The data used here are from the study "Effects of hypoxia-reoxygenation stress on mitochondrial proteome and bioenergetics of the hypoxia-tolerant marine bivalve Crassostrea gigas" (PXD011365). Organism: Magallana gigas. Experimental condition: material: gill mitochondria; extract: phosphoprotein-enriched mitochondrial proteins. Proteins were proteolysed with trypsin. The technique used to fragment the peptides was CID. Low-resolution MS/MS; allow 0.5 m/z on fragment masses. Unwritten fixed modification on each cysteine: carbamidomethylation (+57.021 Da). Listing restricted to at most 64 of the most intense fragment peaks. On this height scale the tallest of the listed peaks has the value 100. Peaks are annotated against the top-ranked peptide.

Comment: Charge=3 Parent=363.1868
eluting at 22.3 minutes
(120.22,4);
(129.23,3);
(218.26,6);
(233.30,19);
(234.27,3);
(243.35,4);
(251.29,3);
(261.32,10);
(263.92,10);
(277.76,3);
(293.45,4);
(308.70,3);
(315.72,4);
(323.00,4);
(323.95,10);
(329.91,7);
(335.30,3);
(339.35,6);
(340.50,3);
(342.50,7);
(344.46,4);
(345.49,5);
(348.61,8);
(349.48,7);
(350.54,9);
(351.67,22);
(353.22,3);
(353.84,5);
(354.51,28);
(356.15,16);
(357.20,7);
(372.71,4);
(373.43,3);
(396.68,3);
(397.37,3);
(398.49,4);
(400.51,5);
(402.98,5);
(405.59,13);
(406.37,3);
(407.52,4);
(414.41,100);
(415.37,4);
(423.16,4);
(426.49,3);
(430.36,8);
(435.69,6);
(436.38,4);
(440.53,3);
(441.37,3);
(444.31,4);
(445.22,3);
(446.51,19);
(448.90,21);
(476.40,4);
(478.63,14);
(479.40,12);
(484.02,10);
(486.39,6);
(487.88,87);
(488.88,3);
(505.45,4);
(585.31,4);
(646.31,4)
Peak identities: {"y2 +NK": 261.32, "y8^2+": 478.63, "b5": 585.31, "b7^2+ +EL": 414.41, "b6-18^2+": 348.61, "b3-17 or y3-18": 356.15}
Sequence: MQIDPELNK - toss-up, 45%; or AGSNAGGQLANK - long shot, 10%; or none of these - toss-up, 45%
The fragments do not clearly separate these candidates.
Measured neutral mass: 1086.539 Da